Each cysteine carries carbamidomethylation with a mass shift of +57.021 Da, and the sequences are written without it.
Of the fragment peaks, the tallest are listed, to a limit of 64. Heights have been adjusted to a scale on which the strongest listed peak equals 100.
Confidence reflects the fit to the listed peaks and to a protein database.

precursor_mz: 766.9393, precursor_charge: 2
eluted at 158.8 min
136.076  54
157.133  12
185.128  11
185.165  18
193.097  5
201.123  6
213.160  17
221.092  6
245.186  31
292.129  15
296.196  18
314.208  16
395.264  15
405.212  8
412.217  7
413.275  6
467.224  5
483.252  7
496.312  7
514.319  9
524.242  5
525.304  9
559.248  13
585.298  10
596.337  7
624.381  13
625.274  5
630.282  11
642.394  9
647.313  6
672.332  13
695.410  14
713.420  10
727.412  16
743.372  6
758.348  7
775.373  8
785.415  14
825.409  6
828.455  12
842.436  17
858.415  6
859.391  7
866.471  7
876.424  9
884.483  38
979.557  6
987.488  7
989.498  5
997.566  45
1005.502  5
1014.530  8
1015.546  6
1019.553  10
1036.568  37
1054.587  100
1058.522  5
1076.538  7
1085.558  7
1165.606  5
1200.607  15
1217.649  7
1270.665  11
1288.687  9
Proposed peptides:
1) IVTVTGAAGNIGYALL 99%
PTMs: none; Molecular formula: C70H117N17O21; Monoisotopic mass: 1531.8610 Da; Precursor error: +2.0 ppm; Explained intensity: 64%; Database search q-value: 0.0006; Precursor neutral mass: 1531.864 Da; Cleavage: one end was not made by the enzyme; Order taken from the database: I1-V2, G6-A8, G9-N10
What each peak is: [(136.076, "Imm-Y"), (157.133, "int. AL-CO"), (185.128, "int. AL"), (185.165, "a2"), (193.097, "int. GY-CO"), (201.123, "int. VT"), (213.160, "b2"), (221.092, "int. GY"), (245.186, "y2"), (292.129, "int. GYA"), (296.196, "b3-H2O"), (314.208, "b3"), (395.264, "b4-H2O"), (405.212, "int. IGYA"), (413.275, "b4"), (496.312, "b5-H2O"), (514.319, "b5"), (695.410, "b8-H2O"), (713.420, "b8"), (866.471, "b10-H2O"), (884.483, "b10"), (979.557, "b11-H2O"), (997.566, "b11"), (1019.553, "y11"), (1036.568, "b12-H2O"), (1054.587, "b12"), (1217.649, "b13"), (1288.687, "b14")]

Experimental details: Sample origin: Schaalia odontolytica. Conditions of this sample: material: cell wall; medium: brain heart infusion (BHI) broth; time: 24 h growth; extract: mutanolysin-released cell wall proteins. Proteins were proteolysed with trypsin. Instrument of acquisition: Orbitrap Fusion.